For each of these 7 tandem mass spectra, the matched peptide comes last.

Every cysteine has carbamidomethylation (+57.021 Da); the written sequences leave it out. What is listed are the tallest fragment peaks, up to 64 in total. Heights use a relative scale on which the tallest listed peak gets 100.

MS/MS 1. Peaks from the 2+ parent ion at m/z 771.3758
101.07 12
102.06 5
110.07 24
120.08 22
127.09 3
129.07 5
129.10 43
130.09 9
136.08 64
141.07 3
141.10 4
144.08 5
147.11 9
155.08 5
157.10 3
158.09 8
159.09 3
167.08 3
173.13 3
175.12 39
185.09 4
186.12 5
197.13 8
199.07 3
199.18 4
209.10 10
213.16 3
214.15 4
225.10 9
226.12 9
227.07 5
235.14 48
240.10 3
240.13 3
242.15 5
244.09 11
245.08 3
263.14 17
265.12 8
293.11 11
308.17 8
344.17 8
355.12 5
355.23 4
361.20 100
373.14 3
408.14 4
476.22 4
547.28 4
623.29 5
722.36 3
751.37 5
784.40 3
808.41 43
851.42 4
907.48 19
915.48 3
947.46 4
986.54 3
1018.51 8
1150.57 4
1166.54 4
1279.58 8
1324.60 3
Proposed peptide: VYEDQVGKFDWR
Confidence in the match: secure, 99%
Calculated mass: 1540.7310 Da
Neutral mass: 1540.737 Da
Assignments: 101.07 [immonium Q] | 102.06 [immonium E] | 120.08 [immonium F] | 129.10 [internal VG-CO] | 136.08 [immonium Y] | 157.10 [internal VG] | 158.09 [y1-NH3] | 159.09 [immonium W] | 175.12 [y1] | 186.12 [internal GK] | 227.07 [internal ED-H2O] | 235.14 [a2] | 244.09 [internal DQ] | 245.08 [internal ED] | 263.14 [b2] | 265.12 [internal YE-CO] | 293.11 [internal YE] | 344.17 [y2-NH3] | 355.12 [internal EDQ-H2O] | 361.20 [y2] | 373.14 [internal EDQ] | 408.14 [internal YED] | 476.22 [y3] | 623.29 [y4] | 751.37 [y5] | 808.41 [y6] | 907.48 [y7] | 1018.51 [y8-NH3] | 1150.57 [y9] | 1279.58 [y10]

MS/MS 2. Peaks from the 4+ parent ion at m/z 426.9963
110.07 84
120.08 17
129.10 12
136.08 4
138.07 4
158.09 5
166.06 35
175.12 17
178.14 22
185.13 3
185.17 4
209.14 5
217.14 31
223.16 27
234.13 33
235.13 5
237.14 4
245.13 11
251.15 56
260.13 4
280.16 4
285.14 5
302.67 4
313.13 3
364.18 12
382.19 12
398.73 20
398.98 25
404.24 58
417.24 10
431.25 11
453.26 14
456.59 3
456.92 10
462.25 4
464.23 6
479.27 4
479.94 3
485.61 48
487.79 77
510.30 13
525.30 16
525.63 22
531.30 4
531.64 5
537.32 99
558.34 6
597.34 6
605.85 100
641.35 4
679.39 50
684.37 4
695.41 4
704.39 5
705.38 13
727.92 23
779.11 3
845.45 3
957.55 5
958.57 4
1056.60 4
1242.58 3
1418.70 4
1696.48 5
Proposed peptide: LHPFHVIRINKMLS
Confidence in the match: probable, 90%
Calculated mass: 1703.9658 Da
Neutral mass: 1703.956 Da
Assignments: 110.07 [immonium H] | 120.08 [immonium F] | 217.14 [internal ML-CO] | 223.16 [a2] | 245.13 [internal ML] | 251.15 [b2] | 398.73 [y13^4] | 398.98 [y13^4 iso1] | 404.24 [y10^3] | 431.25 [y7^2] | 453.26 [y11^3] | 479.27 [y8-NH3^2] | 485.61 [y12^3] | 487.79 [y8^2] | 531.30 [y13^3] | 531.64 [y13^3 iso1] | 537.32 [y9^2] | 597.34 [y10-NH3^2] | 605.85 [y10^2] | 679.39 [y11^2] | 705.38 [y6] | 727.92 [y12^2] | 957.55 [y8-NH3] | 1056.60 [y9-NH3]

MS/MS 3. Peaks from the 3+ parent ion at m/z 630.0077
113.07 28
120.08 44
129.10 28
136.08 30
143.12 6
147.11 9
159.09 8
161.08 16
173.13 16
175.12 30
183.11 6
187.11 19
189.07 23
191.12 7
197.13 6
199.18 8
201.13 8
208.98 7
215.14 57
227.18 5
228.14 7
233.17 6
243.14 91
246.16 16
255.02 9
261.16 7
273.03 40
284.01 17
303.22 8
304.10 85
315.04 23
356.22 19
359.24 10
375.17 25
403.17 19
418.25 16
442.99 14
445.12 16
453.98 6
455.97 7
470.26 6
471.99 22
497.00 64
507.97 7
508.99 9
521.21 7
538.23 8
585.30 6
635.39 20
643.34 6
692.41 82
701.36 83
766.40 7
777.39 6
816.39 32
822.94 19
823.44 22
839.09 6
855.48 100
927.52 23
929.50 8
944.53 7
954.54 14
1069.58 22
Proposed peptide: PYLIKGM(ox)DVYGYLLAR
Confidence in the match: probable, 90%
Not ruled out: IELFVGGELIDPADDRK at M+1 - outside chance, 5%
Different peptides fit this precursor.
Calculated mass: 1886.9964 Da
Neutral mass: 1887.001 Da
Assignments, taking the likeliest candidate: 136.08 [immonium Y] | 175.12 [y1] | 246.16 [y2] | 359.24 [y3] | 635.39 [y5] | 692.41 [y6] | 701.36 [y12^2] | 855.48 [y7] | 954.54 [y8] | 1069.58 [y9]

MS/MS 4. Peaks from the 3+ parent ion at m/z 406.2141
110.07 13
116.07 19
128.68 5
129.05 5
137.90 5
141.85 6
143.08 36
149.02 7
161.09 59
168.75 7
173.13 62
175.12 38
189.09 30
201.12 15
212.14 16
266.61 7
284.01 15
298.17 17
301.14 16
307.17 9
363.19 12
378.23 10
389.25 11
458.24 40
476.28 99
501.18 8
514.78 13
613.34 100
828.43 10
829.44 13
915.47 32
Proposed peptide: TSISSQHSTLR
Confidence in the match: secure, 99%
Calculated mass: 1215.6208 Da
Neutral mass: 1215.620 Da
Assignments: 110.07 [immonium H] | 161.09 [a2] | 173.13 [internal SI-CO] | 175.12 [y1] | 189.09 [b2] | 201.12 [internal SI] | 298.17 [y5-H2O^2] | 307.17 [y5^2] | 389.25 [y3] | 458.24 [y8^2] | 476.28 [y4] | 514.78 [y9^2] | 613.34 [y5] | 828.43 [y7] | 915.47 [y8]

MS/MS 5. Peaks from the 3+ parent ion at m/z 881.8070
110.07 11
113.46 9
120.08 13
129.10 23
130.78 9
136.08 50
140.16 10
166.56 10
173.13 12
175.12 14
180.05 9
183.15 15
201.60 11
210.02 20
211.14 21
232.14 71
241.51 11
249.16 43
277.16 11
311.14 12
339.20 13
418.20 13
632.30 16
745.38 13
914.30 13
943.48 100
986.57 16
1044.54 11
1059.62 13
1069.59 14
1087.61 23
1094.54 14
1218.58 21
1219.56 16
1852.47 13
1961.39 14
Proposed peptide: YLLTRPLETPLQSSTPTIVDADGR
Confidence in the match: probable, 90%
Calculated mass: 2642.3915 Da
Neutral mass: 2642.399 Da
Assignments: 136.08 [immonium Y] | 175.12 [y1] | 183.15 [internal PL-CO] | 211.14 [internal PL] | 232.14 [y2] | 249.16 [a2] | 277.16 [b2] | 339.20 [internal PLQ] | 418.20 [y4] | 632.30 [y6] | 745.38 [y7] | 943.48 [y9] | 986.57 [b8] | 1044.54 [y10] | 1059.62 [a9] | 1069.59 [b9-H2O] | 1087.61 [b9] | 1218.58 [y12]

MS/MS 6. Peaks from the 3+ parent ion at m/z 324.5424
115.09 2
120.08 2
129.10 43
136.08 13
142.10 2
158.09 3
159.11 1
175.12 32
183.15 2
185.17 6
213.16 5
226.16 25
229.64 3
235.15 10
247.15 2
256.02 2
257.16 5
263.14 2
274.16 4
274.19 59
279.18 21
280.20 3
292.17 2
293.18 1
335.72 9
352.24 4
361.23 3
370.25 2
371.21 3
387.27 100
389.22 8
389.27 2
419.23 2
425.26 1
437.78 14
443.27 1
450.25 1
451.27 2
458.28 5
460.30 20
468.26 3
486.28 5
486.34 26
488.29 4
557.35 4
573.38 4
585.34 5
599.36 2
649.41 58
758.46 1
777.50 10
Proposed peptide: PPKYVLVR
Confidence in the match: secure, 99%
Calculated mass: 970.5964 Da
Neutral mass: 970.605 Da
Assignments: 136.08 [immonium Y] | 158.09 [y1-NH3] | 175.12 [y1] | 185.17 [internal VL-CO] | 213.16 [internal VL] | 226.16 [internal PK] | 235.15 [internal YV-CO] | 257.16 [y2-NH3] | 263.14 [internal YV] | 274.19 [y2] | 292.17 [internal KY] | 293.18 [b5^2] | 370.25 [y3-NH3] | 387.27 [y3] | 389.22 [internal PKY] | 437.78 [y7^2] | 458.28 [a4] | 468.26 [b4-H2O] | 486.28 [b4] | 486.34 [y4] | 488.29 [internal PKYV] | 557.35 [a5] | 585.34 [b5] | 649.41 [y5] | 777.50 [y6]

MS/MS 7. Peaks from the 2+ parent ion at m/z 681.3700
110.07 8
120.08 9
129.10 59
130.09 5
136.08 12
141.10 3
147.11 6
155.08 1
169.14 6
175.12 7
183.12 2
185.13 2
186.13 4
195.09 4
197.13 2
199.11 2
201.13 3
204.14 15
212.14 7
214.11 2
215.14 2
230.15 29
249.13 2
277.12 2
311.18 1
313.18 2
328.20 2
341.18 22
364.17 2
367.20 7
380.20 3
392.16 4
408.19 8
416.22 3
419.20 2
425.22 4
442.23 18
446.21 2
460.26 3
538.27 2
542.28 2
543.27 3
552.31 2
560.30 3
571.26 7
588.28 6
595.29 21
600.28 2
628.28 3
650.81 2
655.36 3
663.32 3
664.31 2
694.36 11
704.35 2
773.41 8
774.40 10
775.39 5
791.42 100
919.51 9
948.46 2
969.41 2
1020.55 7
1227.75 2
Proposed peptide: ELVTKPVGGNYGK
Confidence in the match: probable, 90%
Calculated mass: 1360.7351 Da
Neutral mass: 1360.725 Da
Assignments: 129.10 [y1-H2O] | 130.09 [y1-NH3] | 136.08 [immonium Y] | 147.11 [y1] | 169.14 [internal PV-CO] | 183.12 [internal VT-H2O] | 186.13 [y2-H2O] | 197.13 [internal PV] | 201.13 [internal VT] | 204.14 [y2] | 212.14 [internal TK-H2O] | 215.14 [a2] | 230.15 [internal TK] | 311.18 [internal PVGG] | 367.20 [y3] | 392.16 [internal GGNY] | 425.22 [internal PVGGN] | 460.26 [y9^2] | 538.27 [y5] | 588.28 [internal PVGGNY] | 595.29 [y6] | 694.36 [y7] | 774.40 [y8-NH3] | 791.42 [y8] | 919.51 [y9] | 1020.55 [y10]

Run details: The sample was prepared from Homo sapiens. Fragmentation mode: HCD.